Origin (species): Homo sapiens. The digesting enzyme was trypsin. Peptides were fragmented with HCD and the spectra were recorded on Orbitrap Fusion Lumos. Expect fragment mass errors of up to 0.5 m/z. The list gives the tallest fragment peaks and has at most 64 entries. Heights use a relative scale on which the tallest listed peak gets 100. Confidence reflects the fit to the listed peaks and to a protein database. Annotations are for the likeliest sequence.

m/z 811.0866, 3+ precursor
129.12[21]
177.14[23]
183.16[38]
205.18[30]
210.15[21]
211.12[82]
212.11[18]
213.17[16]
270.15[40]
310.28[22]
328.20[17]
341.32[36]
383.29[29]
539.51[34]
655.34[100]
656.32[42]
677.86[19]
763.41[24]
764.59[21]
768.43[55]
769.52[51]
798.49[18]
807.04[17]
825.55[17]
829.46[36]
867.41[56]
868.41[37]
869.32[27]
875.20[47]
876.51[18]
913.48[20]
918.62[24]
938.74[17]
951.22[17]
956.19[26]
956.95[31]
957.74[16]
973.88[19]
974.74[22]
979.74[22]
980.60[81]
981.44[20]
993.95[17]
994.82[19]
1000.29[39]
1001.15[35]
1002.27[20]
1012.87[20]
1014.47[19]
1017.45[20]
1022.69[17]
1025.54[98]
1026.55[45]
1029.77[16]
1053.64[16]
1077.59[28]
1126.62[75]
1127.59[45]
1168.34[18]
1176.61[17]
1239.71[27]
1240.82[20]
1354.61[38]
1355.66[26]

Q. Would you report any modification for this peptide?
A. Modifications to report: none.

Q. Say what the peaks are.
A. 341.32 (y3 +PPK); 655.34 (y6 +PCN); 328.20 (y6^2); 768.43 (y7 +L); 867.41 (y8 +V); 980.60 (y9 +I); 1077.59 (y10 +P); 539.51 (y10^2); 973.88 (y18^2); 825.55 (b7); 1053.64 (b9 +VE); 1239.71 (b11 +EG); 1354.61 (b12 +D); 677.86 (b12^2); 129.12 (y1-H2O); 1025.54 (a9); 656.32 (y6+i); 981.44 (y9+i); 1240.82 (b11+i); 1355.66 (b12+i)

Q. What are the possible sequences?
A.
#1 EKIDPLEVEEGDPIVLPCNPPK (prob. 0.99)

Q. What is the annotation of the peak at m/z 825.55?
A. That's b7 at m/z 825.55, in other words the first 7 residues (EKIDPLE), charge 1+.

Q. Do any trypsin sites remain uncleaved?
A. 1: after K2.

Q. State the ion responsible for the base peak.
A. For m/z 655.34, the assignment is y6: the last 6 residues (PCNPPK), charge 1+.